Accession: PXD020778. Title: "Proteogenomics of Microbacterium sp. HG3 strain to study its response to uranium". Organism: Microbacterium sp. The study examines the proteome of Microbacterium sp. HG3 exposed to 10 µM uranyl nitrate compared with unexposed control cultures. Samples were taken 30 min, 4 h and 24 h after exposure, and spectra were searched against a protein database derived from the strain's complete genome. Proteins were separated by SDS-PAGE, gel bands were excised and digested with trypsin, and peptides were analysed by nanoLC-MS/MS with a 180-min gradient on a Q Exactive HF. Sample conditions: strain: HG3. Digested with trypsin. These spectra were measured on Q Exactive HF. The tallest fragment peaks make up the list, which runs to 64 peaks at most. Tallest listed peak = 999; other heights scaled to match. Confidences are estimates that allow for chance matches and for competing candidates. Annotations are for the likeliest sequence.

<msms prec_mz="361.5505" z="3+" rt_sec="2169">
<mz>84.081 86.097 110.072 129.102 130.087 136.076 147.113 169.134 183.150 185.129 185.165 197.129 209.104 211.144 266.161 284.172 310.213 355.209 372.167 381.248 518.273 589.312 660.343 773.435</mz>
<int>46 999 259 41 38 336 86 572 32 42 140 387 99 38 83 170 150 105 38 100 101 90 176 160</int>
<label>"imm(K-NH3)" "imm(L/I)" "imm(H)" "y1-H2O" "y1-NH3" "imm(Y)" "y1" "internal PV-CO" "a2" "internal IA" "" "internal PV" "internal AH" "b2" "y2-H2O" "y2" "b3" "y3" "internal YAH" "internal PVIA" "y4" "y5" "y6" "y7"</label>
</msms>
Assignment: LPVIAAYAHK
Estimated probability: 99%
Formula: C52H83N13O12
Intensity explained: 97%
Cleavages seen: 8 of 9
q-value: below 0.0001
Stretches of unproven order: L1-P2